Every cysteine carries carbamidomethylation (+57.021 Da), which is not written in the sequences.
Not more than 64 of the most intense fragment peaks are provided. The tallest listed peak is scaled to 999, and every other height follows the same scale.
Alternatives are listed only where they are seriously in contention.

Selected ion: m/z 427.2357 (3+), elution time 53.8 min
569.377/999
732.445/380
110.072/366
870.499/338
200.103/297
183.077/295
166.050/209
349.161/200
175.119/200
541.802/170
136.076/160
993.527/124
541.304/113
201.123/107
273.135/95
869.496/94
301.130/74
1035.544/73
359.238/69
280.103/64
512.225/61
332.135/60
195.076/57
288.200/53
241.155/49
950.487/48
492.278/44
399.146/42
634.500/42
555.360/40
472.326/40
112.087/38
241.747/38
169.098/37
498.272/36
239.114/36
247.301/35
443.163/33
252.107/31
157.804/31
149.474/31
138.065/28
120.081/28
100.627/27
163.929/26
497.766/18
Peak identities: 110.072 = immonium H | 112.087 = immonium R-NH3 | 136.076 = immonium Y | 169.098 = internal PA | 175.119 = y1 | 183.077 = b2-NH3 | 200.103 = b2 | 252.107 = internal NH | 273.135 = internal HY-CO | 288.200 = y2 | 301.130 = internal HY | 349.161 = internal PNH | 472.326 = y4 | 492.278 = y8^2 | 512.225 = internal PNHY | 569.377 = y5 | 732.445 = y6 | 869.496 = y7
Putative peptide: AQPNHYPALLR
Confidence: 0.99
Mods: none | Calculated mass: 1278.6833 Da | Error: +1.5 ppm | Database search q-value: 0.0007 | Protein: AT18705p (NEST:bs17h08, Q9V3G9) | Taxon: Drosophila melanogaster

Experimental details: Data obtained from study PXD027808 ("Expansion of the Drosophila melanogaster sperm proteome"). Taxon: Drosophila melanogaster. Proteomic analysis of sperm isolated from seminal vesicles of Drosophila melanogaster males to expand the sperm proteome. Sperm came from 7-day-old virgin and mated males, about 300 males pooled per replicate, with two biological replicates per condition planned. Experimental condition: strain: w1118; material: sperm from seminal vesicles; time: 7 days old; medium: cornmeal medium. Proteins were proteolysed with trypsin. Acquired on Q Exactive.